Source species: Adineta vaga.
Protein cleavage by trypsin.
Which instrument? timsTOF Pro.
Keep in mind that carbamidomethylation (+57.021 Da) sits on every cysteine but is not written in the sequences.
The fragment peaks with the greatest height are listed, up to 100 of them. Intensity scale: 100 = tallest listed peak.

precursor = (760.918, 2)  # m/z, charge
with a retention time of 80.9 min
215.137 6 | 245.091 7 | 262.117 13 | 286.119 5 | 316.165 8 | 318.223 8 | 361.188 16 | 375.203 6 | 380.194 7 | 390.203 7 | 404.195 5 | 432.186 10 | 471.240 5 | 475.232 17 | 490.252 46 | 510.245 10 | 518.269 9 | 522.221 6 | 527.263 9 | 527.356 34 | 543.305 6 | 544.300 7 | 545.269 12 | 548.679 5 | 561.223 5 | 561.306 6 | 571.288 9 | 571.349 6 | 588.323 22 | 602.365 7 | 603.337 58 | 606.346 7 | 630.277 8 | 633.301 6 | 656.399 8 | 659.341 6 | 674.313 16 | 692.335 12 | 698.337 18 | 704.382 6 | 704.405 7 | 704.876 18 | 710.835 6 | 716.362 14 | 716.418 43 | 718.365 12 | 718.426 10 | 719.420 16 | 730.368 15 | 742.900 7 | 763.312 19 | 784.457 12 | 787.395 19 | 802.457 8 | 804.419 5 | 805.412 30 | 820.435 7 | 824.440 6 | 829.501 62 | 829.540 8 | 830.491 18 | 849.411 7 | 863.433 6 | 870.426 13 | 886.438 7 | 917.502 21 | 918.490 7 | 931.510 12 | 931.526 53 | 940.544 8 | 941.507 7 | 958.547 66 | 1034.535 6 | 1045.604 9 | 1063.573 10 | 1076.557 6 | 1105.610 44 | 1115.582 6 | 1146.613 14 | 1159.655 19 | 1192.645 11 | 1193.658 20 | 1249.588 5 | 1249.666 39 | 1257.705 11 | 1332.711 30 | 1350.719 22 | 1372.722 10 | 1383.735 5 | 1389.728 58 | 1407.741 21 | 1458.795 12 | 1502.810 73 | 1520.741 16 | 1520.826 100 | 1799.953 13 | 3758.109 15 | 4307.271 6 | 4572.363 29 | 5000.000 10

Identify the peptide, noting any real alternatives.
IGTGSFELLLDVEK
Probability: 99%
Alternative assignments: n/a

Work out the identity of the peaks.
| m/z | ion |
|---|---|
| 490.252 | y4 |
| 603.337 | y5 |
| 716.418 | y6 |
| 829.501 | y7 |
| 958.547 | y8 |
| 1105.610 | y9 |
| 1192.645 | y10 |
| 1249.666 | y11 |
| 1350.719 | y12 |
| 1407.741 | y13 |
| 704.382 | y13^2 |
| 692.335 | b7 |
| 805.412 | b8 |
| 918.490 | b9 |
| 1146.613 | b11 |
| 940.544 | y8-H2O |
| 941.507 | y8-NH3 |
| 544.300 | y9-H2O^2 |
| 588.323 | y10-NH3^2 |
| 1332.711 | y12-H2O |
| 1389.728 | y13-H2O |
| 545.269 | b6-H2O |
| 674.313 | b7-H2O |
| 787.395 | b8-H2O |
| 1520.826 | precursor |
| 390.203 | FEL internal |
Likely also present: FNVNIFQEPLLGK [z=2] - b2 262.117, b3 361.188, b4 475.232, y5 527.356, y6 656.399, y7 784.457, y8 931.526, b12 1372.722